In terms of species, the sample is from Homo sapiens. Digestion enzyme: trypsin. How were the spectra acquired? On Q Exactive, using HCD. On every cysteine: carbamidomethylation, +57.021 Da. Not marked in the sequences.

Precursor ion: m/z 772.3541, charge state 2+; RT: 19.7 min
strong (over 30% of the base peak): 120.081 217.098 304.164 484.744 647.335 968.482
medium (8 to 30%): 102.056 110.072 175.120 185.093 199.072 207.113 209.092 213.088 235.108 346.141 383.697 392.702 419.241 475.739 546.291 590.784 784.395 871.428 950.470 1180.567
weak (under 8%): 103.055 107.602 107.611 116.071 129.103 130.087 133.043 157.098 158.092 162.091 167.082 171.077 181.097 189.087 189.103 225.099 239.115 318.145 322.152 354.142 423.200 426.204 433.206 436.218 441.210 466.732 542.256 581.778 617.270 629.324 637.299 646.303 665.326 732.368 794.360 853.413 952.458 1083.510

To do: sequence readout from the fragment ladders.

A neutral mass of 1542.694 Da follows from the precursor at m/z 772.3541 with charge 2+.

y series (read from the C-terminus; start 19.018, water plus a proton):
y1 175.120: +156.102 = R
y2 304.164: +129.044 = E
y3 433.206: +129.042 = E
y4 546.291: +113.085 = L/I
y5 647.335: +101.044 = T
y6 784.395: +137.060 = H
y7 871.428: +87.033 = S
y8 968.482: +97.054 = P
y9 1083.510: +115.028 = D
y10 1180.567: +97.057 = P
From the last y ion to the intact peptide (MH+): 363.13 = a gap of unknown composition

What the steps support is <gap 363.13>PDPSHTLEER; they leave the rest open. I and L are not distinguished.

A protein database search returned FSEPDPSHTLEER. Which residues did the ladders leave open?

363.13: FSE, 363.143 by calculation
Calculated mass 1542.695 Da; observed 1542.694 Da.

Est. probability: 99%
Peak labels:
immonium E: 102.056
immonium H: 110.072
immonium F: 120.081
internal PS-CO: 157.098
y1-NH3: 158.092
internal PS-H2O: 167.082
y1: 175.120
internal PS: 185.093
a2: 207.113
internal PD: 213.088
b2-H2O: 217.098
internal SH: 225.099
b2: 235.108
internal HT: 239.115
y2: 304.164
internal PSH: 322.152
b3-H2O: 346.141
y6-H2O^2: 383.697
y6^2: 392.702
internal PSHT: 423.200
y3: 433.206
y7^2: 436.218
y8-H2O^2: 475.739
y8^2: 484.744
y9^2: 542.256
y4: 546.291
y10-H2O^2: 581.778
y10^2: 590.784
y5-H2O: 629.324
y11-H2O^2: 646.303
y5: 647.335
internal PSHTLE: 665.326
y6: 784.395
y7-H2O: 853.413
y7: 871.428
y8-H2O: 950.470
y8: 968.482
y9: 1083.510
y10: 1180.567